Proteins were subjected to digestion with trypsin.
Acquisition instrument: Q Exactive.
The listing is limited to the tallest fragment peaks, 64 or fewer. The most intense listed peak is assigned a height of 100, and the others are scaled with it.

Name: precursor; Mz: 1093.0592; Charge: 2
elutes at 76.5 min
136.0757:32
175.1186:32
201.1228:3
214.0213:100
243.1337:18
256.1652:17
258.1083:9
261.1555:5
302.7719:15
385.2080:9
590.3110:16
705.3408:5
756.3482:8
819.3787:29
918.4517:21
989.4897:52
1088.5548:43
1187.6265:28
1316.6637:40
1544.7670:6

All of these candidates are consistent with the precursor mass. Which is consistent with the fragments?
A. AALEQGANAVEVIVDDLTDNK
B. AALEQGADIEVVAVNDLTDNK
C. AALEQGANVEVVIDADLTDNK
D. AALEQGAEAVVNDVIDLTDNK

B, i.e. AALEQGADIEVVAVNDLTDNK. Matched b and y ions: 6 for A, 13 for B, 6 for C and 6 for D.

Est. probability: 99%
Peak annotations: 261.1555 -> y2, 590.3110 -> y5, 705.3408 -> y6, 819.3787 -> y7, 918.4517 -> y8, 989.4897 -> y9, 1088.5548 -> y10, 1187.6265 -> y11, 1316.6637 -> y12, 1544.7670 -> y14, 256.1652 -> b3, 385.2080 -> b4, 756.3482 -> b8, 243.1337 -> int LE, 258.1083 -> int EQ